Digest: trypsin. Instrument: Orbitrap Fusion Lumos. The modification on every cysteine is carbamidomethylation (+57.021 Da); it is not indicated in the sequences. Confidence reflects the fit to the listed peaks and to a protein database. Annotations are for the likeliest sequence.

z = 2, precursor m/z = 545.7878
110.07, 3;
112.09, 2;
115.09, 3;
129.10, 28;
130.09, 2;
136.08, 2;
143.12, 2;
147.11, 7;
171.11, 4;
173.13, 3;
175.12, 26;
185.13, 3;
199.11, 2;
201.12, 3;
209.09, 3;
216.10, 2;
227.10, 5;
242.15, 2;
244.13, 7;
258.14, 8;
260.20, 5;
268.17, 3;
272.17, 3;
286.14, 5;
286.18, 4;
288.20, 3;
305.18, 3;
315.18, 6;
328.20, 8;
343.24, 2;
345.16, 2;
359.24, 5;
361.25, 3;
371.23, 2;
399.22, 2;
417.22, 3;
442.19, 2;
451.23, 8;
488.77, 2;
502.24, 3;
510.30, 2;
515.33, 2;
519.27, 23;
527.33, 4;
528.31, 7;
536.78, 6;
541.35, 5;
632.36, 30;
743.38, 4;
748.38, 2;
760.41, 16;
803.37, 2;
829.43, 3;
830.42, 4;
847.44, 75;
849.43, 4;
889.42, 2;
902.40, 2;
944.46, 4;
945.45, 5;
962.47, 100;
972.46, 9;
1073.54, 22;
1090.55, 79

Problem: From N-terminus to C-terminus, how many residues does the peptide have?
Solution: 9 residues.

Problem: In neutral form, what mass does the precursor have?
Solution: With 1.00728 as the proton mass, (m/z − 1.00728) × 2 = 1089.561 Da.

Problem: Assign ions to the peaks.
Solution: y1 (175.12); y2 (288.20); y3 (359.24); y4 (519.27); y5 (632.36); y6 (760.41); y7 (847.44); y8 (962.47); b2 (244.13); b7 (803.37); y4-NH3 (502.24); y6-NH3 (743.38); y7-H2O (829.43); y7-NH3 (830.42); y8-H2O (944.46); y8-NH3 (945.45); b2-NH3 (227.10); b4-NH3 (442.19); prec-H2O++ (536.78); internal AL (185.13); internal SQ (216.10); internal QL (242.15); internal LCA (345.16); imm R-NH3 (112.09)

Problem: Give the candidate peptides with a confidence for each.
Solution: KDSQLCALR - confident